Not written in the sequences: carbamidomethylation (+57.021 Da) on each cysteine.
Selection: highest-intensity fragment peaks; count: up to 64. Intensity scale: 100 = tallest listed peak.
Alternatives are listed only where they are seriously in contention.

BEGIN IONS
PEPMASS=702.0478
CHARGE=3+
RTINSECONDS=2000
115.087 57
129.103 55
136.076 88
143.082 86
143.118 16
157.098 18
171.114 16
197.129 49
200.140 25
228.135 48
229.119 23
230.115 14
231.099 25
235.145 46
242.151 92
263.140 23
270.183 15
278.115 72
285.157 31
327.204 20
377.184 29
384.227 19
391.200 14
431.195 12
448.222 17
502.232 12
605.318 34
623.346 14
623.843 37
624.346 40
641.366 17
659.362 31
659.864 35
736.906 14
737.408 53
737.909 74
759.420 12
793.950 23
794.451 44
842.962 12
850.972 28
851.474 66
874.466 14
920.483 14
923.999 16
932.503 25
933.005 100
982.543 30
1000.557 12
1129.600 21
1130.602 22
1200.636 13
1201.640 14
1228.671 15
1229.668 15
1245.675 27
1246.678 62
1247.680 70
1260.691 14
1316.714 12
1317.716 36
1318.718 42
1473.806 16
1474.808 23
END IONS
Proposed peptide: AAVYNLGVAPTKNTVKETEV (probable, 90%)
PTMs: none | Formula: C93H154N24O31 | Matched intensity: 33% | Backbone bonds with an ion: 6 of 19 | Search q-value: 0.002 | Source protein: Microbial anti-inflammatory molecule (FAEPRAA2165_01342, C7H4X2) | Location: 112-131 | Observed mass: 2103.122 Da
Fragment ions:
y5+: 605.32
y11+: 1245.68
y11++: 623.35
y12+: 1316.71
y14++: 736.91
b2+: 143.08
b3+: 242.15
y2-H2O+: 229.12
y10-H2O+: 1130.60
b5-NH3+: 502.23
a2+: 115.09
internal-GVA: 228.14
internal-LGV: 270.18
internal-NLG: 285.16
internal-PTK: 327.20
internal-VYN: 377.18
internal-NLGV: 384.23
internal-YNL: 391.20
internal-AVYN: 448.22
internal-PTKNTV: 641.37
Y immonium: 136.08

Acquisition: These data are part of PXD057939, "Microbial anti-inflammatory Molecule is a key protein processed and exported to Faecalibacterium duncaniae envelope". Sampled organism(s): Faecalibacterium duncaniae. The study characterises the localisation and processing of the anti-inflammatory protein MAM in Faecalibacterium duncaniae A2-165. Culture supernatant peptides were sampled across growth (6, 9, 18, 25 h; four replicate cultures), and envelope and cytoplasmic fractions and a LiCl surface extract were profiled by proteomics. Supernatant peptides: Oasis HLB solid-phase extraction, 10 kDa filtrate. Envelope/cytoplasm fractions: short SDS-PAGE, in-gel trypsin digestion. Nano C18 RP LC, Orbitrap Fusion Lumos, positive mode, data-dependent HCD. The sample: strain: A2-165; medium: BHIS-GAC (brain heart infusion, yeast extract, glucose, acetate, cysteine); material: culture supernatant; extract: Oasis HLB solid-phase extraction, 10 kDa filtrate (peptides); time: 25 h (late stationary phase). There was no protease digestion in this experiment. Acquisition: HCD on Orbitrap Fusion Lumos.